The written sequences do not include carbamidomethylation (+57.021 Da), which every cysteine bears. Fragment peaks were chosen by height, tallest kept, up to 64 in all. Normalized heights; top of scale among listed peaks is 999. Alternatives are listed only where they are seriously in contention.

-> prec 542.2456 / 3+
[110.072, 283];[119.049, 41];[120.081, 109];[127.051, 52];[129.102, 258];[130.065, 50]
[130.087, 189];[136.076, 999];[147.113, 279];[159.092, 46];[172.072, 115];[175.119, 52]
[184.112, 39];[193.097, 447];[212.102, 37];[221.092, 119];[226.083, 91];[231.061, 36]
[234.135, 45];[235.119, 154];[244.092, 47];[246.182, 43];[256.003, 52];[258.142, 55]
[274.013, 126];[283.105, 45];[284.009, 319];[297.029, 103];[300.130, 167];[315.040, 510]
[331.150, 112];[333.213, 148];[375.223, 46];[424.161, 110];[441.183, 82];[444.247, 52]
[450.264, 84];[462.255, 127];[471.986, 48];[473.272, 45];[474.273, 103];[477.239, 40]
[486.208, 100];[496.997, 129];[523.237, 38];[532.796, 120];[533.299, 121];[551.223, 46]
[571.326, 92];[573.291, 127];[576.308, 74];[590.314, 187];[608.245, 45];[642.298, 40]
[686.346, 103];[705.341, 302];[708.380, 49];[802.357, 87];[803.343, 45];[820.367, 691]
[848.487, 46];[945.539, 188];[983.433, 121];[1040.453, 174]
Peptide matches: {"GNQWVGYDDQESVK": 0.99}
Modifications: none
Precursor error: -0.9 ppm
Matched intensity: 57%
Cleavages seen: 13 of 13
Protein match: Chitinase-3-like protein 1 (CHI3L1, P36222)
Residues whose order the peaks leave open: none
What each peak is:
[110.072, 283] "unassigned";[119.049, 41] "unassigned";[120.081, 109] "unassigned";[127.051, 52] "unassigned";[129.102, 258] "y1-H2O+";[130.065, 50] "unassigned"
[130.087, 189] "y1-NH3+";[136.076, 999] "imm. Y";[147.113, 279] "y1+";[159.092, 46] "imm. W";[172.072, 115] "b2+";[175.119, 52] "unassigned"
[184.112, 39] "unassigned";[193.097, 447] "int(GY-CO)";[212.102, 37] "unassigned";[221.092, 119] "int(GY)";[226.083, 91] "unassigned";[231.061, 36] "int(DD)"
[234.135, 45] "unassigned";[235.119, 154] "unassigned";[244.092, 47] "int(DQ)";[246.182, 43] "y2+";[256.003, 52] "unassigned";[258.142, 55] "unassigned"
[274.013, 126] "unassigned";[283.105, 45] "b3-NH3+";[284.009, 319] "unassigned";[297.029, 103] "unassigned";[300.130, 167] "b3+";[315.040, 510] "unassigned"
[331.150, 112] "unassigned";[333.213, 148] "y3+";[375.223, 46] "unassigned";[424.161, 110] "unassigned";[441.183, 82] "unassigned";[444.247, 52] "y4-H2O+"
[450.264, 84] "unassigned";[462.255, 127] "y4+";[471.986, 48] "unassigned";[473.272, 45] "unassigned";[474.273, 103] "unassigned";[477.239, 40] "unassigned"
[486.208, 100] "b4+";[496.997, 129] "unassigned";[523.237, 38] "y13+++";[532.796, 120] "unassigned";[533.299, 121] "unassigned";[551.223, 46] "unassigned"
[571.326, 92] "unassigned";[573.291, 127] "y5-NH3+";[576.308, 74] "unassigned";[590.314, 187] "y5+";[608.245, 45] "unassigned";[642.298, 40] "b6+"
[686.346, 103] "unassigned";[705.341, 302] "y6+";[708.380, 49] "unassigned";[802.357, 87] "y7-H2O+";[803.343, 45] "y7-NH3+";[820.367, 691] "y7+"
[848.487, 46] "unassigned";[945.539, 188] "unassigned";[983.433, 121] "y8+";[1040.453, 174] "y9+"

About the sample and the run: Organism of origin: Homo sapiens. Digestion enzyme: trypsin. Fragmentation was done with HCD.